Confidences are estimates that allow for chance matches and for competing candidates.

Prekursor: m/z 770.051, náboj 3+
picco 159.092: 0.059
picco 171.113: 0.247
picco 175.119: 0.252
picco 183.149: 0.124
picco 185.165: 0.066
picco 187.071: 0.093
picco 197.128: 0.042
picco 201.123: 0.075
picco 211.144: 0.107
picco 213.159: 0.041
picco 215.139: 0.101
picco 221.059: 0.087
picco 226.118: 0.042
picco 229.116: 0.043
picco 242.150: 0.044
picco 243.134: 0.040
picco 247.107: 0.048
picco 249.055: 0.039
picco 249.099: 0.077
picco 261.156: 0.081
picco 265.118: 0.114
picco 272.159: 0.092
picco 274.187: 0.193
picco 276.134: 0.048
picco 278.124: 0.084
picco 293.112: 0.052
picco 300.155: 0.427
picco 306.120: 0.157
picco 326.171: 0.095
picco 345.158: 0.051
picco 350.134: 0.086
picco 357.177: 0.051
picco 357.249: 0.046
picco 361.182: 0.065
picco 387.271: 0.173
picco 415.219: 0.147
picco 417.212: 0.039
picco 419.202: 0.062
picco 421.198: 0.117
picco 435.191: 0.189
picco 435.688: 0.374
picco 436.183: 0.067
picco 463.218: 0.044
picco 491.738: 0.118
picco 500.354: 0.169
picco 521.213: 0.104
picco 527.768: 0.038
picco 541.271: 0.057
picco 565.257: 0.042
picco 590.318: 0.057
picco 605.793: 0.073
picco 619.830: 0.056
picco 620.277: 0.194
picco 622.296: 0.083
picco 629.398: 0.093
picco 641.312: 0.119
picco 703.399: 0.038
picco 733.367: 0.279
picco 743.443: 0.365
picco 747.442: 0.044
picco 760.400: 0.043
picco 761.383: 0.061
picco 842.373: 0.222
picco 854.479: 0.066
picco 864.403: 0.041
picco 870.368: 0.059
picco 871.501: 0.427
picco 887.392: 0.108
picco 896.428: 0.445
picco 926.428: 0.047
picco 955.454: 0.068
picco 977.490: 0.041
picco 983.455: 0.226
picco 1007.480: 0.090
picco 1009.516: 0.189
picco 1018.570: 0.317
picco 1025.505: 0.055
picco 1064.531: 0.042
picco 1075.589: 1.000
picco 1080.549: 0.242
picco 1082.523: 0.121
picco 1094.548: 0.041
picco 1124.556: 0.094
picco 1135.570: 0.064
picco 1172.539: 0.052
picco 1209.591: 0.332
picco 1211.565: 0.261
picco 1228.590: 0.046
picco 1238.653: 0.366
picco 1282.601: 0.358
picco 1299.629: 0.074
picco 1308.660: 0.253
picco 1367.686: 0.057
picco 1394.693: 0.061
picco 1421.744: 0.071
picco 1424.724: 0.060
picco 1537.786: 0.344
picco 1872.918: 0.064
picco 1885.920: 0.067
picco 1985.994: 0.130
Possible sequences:
1. QH(cam)LC(cam)GPHLVEALYLVC(cam)GER (65%)
Measured neutral mass: 2307.131 Da
Fragment assignments:
| m/z | ion |
|---|---|
| 175.12 | y1 |
| 300.16 | int(VEA) |
| 306.12 | b2-NH3 |
| 361.18 | y3 |
| 419.20 | b3-NH3 |
| 435.19 | b7-H2O^2 |
| 435.69 | b7-NH3^2 |
| 491.74 | b8-H2O^2 |
| 521.21 | y4 |
| 541.27 | b9-H2O^2 |
| 605.79 | b10-H2O^2 |
| 620.28 | y5 |
| 641.31 | b11-H2O^2 |
| 733.37 | y6 |
| 870.37 | b7-NH3 |
| 887.39 | b7 |
| 896.43 | y7 |
| 983.46 | b8-NH3 |
| 1009.52 | y8 |
| 1080.55 | y9 |
| 1082.52 | b9-NH3 |
| 1209.59 | y10 |
| 1211.57 | b10-NH3 |
| 1228.59 | b10 |
| 1282.60 | b11-NH3 |
| 1299.63 | b11 |
| 1308.66 | y11 |
| 1394.69 | b12-H2O |
| 1421.74 | y12 |
| 1872.92 | y16 |
| 1985.99 | y17 |

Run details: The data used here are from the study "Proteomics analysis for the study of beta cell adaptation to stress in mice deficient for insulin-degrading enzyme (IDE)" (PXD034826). The sample derives from Mus musculus. Protease for the digest: trypsin. MS used: timsTOF. Multiply charged fragments may be listed at their singly charged m/z, since the data were charge-deconvoluted.